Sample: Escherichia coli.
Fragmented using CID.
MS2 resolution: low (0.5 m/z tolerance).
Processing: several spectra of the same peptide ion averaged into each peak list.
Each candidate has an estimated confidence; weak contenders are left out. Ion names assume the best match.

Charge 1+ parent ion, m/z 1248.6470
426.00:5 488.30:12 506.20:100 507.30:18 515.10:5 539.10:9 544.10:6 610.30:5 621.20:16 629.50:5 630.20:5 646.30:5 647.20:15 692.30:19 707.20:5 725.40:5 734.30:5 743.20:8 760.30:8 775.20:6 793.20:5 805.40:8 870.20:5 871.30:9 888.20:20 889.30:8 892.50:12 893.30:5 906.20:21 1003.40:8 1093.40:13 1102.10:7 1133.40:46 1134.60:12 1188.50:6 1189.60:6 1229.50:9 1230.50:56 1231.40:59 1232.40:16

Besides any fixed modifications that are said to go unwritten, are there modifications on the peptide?
Nope.

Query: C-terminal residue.
K, lysine.

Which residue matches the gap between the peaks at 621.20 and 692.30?
Between the peaks lies a gap of 71.10, matching alanine (A), for which the residue mass is 71.04.

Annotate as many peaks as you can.
506.20 = y4 | 621.20 = y5 +D | 692.30 = y6 +A | 805.40 = y7 +I | 892.50 = y8 +S | 1133.40 = y10 +LQ | 906.20 = b8 | 1003.40 = b9 +P | 488.30 = y4-H2O | 539.10 = b5-H2O | 610.30 = b6-H2O | 888.20 = b8-H2O | 1230.50 = p-H2O | 1231.40 = p-NH3 | 507.30 = y4 iso1 | 889.30 = b8-H2O iso1 | 1134.60 = y10 iso1

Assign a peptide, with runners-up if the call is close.
#1 DLQSIADYPVK: 99%

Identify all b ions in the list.
b8 and b9.

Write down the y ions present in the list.
y4, y5, y6, y7, y8 and y10.

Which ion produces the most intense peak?
That peak, m/z 506.20, is y4: the last 4 residues (YPVK), charge 1+.

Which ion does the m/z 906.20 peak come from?
Peak m/z 906.20 -> b8: the first 8 residues (DLQSIADY), charge 1+.